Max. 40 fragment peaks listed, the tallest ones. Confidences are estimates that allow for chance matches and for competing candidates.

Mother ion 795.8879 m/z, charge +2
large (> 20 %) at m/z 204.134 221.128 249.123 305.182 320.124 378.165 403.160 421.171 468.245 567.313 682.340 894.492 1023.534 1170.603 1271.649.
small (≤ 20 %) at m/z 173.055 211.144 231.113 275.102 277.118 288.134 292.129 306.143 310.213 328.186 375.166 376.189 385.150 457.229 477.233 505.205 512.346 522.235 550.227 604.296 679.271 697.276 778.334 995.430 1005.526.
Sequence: DGFTFEVLDVYTGK
Est. probability: 99%
Modifications: none; Formula: C74H107N15O24; Intensity explained: 90%; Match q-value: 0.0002; Protein: Fructose-1,6-bisphosphate aldolase/phosphatase (fbp, O67659); Residues: 163-176; Protein's organism: Aquifex aeolicus; Precursor neutral mass: 1589.761 Da; Order not fixed by the main ion series: D1-G2, V7-L8, G13-K14
Matched peaks: y2 +GK 204.134 | y3 +T 305.182 | y4 +Y 468.245 | y5 +V 567.313 | y6 +D 682.340 | y8 +VL 894.492 | y9 +E 1023.534 | y10 +F 1170.603 | y11 +T 1271.649 | b2 +DG 173.055 | b3 +F 320.124 | b4 +T 421.171 | b6 +FE 697.276 | y9-H2O 1005.526 | b4-H2O 403.160 | b5-H2O 550.227 | b6-H2O 679.271 | b7-H2O 778.334 | a3 292.129 | FT-CO internal 221.128 | FT-H2O internal 231.113 | FT internal 249.123 | FE internal 277.118 | GFT-H2O internal 288.134 | GFT internal 306.143 | VLD internal 328.186 | FEV internal 376.189 | TFE internal 378.165 | EVLD internal 457.229 | TFEV internal 477.233

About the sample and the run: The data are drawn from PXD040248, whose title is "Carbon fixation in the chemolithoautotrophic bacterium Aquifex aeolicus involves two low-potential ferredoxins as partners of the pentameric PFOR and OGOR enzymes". The biological source of the sample is Aquifex aeolicus. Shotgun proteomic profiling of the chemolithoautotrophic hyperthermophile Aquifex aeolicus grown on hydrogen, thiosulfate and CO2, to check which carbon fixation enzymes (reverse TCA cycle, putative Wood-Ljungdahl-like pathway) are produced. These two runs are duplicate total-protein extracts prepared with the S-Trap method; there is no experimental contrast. Proteolytic enzyme: trypsin. Instrument used: Q Exactive. Fragmentation used: HCD.